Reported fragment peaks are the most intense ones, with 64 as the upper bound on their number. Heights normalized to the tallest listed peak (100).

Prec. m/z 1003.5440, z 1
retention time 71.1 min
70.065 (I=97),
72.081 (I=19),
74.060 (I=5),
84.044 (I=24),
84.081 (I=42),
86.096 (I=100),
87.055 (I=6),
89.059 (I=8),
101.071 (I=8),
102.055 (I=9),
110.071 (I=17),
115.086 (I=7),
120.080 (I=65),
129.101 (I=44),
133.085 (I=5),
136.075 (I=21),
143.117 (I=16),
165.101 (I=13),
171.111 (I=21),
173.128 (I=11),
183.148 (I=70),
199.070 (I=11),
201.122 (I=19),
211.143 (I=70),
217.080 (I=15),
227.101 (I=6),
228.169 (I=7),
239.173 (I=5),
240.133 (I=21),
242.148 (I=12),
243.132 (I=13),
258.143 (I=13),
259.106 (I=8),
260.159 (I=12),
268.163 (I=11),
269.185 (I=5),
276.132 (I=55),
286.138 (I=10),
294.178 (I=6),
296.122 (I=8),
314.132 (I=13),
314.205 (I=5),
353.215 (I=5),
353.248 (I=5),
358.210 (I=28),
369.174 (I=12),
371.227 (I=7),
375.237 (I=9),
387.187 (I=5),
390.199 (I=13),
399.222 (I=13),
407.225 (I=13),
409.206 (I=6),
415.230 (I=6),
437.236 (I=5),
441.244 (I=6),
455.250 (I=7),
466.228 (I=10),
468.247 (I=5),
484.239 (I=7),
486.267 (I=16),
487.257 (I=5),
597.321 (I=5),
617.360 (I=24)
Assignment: GLSEPIFQL (95%)
Mods: none
Calculated mass: 1002.5386 Da
Precursor error: -1.9 ppm
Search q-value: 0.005
Taxon: Homo sapiens
Measured neutral mass: 1002.537 Da
Identified fragments: 70.065 immonium P; 84.044 immonium E-H2O; 86.096 immonium L/I; 101.071 immonium Q; 102.055 immonium E; 120.080 immonium F; 143.117 a2; 171.111 b2; 242.148 y2-H2O; 258.143 b3; 260.159 y2; 296.122 SEP-H2O internal; 314.132 SEP internal; 358.210 PIF internal; 369.174 b4-H2O; 387.187 b4; 407.225 y3; 466.228 b5-H2O; 484.239 b5; 486.267 PIFQ internal; 597.321 b6; 617.360 y5

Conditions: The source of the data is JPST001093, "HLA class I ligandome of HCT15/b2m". The sample was prepared from Homo sapiens. Protease digestion: not performed. Spectra were acquired on Q Exactive.